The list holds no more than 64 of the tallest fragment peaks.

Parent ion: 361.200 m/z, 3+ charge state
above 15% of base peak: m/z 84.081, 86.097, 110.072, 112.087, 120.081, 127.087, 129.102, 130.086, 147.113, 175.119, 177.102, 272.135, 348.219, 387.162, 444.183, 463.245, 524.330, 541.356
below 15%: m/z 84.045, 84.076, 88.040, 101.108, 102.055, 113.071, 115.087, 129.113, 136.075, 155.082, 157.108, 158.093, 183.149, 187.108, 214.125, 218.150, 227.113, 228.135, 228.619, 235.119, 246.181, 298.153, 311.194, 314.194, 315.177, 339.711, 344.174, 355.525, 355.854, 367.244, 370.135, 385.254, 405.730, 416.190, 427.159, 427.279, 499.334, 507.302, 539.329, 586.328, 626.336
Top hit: RDDGPPIRR (0.99)
PTMs: none
Monoisotopic mass: 1080.5788 Da
Intensity explained: 56%
Cleavages seen: 6 of 8
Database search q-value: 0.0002
Taxon: Dreissena polymorpha
Measured neutral mass: 1080.578 Da
Fragment annotation: Imm-L/I 86.097 | Imm-D 88.040 | Imm-R-NH3 112.087 | int GP-CO 127.087 | a1 129.113 | int GP 155.082 | y1-H2O 157.108 | y1-NH3 158.093 | y1 175.119 | b2 272.135 | y5-NH3++ 311.194 | y2-NH3 314.194 | y6++ 348.219 | prec-NH3+++ 355.525 | int PIR 367.244 | b3-NH3 370.135 | b3 387.162 | y7++ 405.730 | a4 416.190 | b4-NH3 427.159 | y3-NH3 427.279 | b4 444.183 | y8++ 463.245 | y4-NH3 524.330 | y4 541.356

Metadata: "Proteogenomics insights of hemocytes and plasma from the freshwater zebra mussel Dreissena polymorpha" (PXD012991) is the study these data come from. The sample derives from Dreissena polymorpha. Enzyme: trypsin. Acquisition instrument: Q Exactive.